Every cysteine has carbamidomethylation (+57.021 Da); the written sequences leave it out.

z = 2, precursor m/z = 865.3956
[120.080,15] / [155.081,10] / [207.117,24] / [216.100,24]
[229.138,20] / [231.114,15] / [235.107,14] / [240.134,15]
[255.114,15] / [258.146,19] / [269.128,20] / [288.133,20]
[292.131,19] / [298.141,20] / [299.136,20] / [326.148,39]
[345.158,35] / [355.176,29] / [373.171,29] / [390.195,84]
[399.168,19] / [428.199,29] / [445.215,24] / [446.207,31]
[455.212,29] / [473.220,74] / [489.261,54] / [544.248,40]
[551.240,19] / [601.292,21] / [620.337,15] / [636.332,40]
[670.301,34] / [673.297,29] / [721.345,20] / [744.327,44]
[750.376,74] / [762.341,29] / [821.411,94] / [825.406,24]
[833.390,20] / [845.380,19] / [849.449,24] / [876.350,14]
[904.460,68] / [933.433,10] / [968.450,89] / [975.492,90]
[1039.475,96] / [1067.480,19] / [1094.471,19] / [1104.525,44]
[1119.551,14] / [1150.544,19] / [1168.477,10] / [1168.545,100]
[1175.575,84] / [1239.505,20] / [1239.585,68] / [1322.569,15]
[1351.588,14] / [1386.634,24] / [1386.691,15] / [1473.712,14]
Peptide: AGAGSFAEAM[Oxidation]ANFVNEK (prob. 99%)
Elemental formula: C74H112N20O26S; Calculated monoisotopic mass: 1728.7777 Da; Precursor mass error: -0.6 ppm; Matched intensity: 60%; Bond coverage: 10 of 16; Measured neutral mass: 1728.777 Da; Order taken from the database: A1-S5, N15-K17
Ions assigned:
390.195  y3 +NEK
489.261  y4 +V
636.332  y5 +F
750.376  y6 +N
821.411  y7 +A
968.450  y8 +M[Oxidation]
1039.475  y9 +A
1168.545  y10 +E
1239.585  y11 +A
1386.634  y12 +F
762.341  b9
1094.471  b12 +M[Oxidation]AN
258.146  y2-18
373.171  y3-17
975.492  y9-64
1104.525  y10-64
326.148  b5-18
473.220  b6-18
544.248  b7-18
673.297  b8-18
744.327  b9-18
845.380  b10-64
1322.569  b14-18
833.390  precursor-64(2+)
235.107  int(SF)
292.131  int(GSF)
120.080  Imm-F

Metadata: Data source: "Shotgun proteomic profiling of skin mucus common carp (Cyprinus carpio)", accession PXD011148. The sample analysed here came from Cyprinus carpio. Experimental condition: material: skin mucus; treatment: non-exposed control; group: non-exposed control. Digestion protease: trypsin. MS/MS acquired on TripleTOF 5600.